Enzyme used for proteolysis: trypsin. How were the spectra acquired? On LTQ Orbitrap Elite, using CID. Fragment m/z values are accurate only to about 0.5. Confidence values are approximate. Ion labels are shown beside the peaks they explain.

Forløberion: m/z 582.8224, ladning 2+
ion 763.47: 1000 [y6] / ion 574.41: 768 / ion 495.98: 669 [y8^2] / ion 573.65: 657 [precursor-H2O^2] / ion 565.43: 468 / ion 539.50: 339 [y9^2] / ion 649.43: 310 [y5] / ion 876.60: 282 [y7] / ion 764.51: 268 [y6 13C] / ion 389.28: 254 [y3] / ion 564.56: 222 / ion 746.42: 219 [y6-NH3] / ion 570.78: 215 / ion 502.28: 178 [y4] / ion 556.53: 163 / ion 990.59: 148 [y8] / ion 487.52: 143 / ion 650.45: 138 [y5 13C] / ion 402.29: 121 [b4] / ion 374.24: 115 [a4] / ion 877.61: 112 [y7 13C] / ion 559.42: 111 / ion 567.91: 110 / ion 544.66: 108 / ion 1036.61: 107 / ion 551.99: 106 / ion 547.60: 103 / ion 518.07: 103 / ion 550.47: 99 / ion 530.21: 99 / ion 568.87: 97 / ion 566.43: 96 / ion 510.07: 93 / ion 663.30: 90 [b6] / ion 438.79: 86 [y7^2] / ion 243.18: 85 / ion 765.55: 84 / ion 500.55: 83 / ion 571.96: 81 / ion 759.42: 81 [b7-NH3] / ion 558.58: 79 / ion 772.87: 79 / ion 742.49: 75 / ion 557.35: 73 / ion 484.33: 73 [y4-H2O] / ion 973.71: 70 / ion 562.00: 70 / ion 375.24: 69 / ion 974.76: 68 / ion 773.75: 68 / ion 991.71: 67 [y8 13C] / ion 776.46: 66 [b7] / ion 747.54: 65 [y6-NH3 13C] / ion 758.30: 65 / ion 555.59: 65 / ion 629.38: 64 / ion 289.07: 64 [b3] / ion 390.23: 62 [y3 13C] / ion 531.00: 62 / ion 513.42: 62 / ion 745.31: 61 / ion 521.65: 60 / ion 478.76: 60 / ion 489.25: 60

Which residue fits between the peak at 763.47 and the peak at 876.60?
A difference of 113.13 is observed; it matches leucine or isoleucine (L/I), residue mass 113.08.

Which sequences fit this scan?
SSNLNFINKK 99%

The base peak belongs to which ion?
The peak at m/z 763.47 belongs to y6, i.e. the last 6 residues (NFINKK), charge 1+.

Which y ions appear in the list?
y3, y4, y5, y6, y7, y8 and y9.

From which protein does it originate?
K/Mg/Cd/Cu/Zn/Na/Ca/Na/H-transporting P-type ATPase (cadA, A0AB74R2C8), residues 37 to 46; the same sequence is also encoded elsewhere (other genes: 1).

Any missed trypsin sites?
1, on the C-terminal side of K9.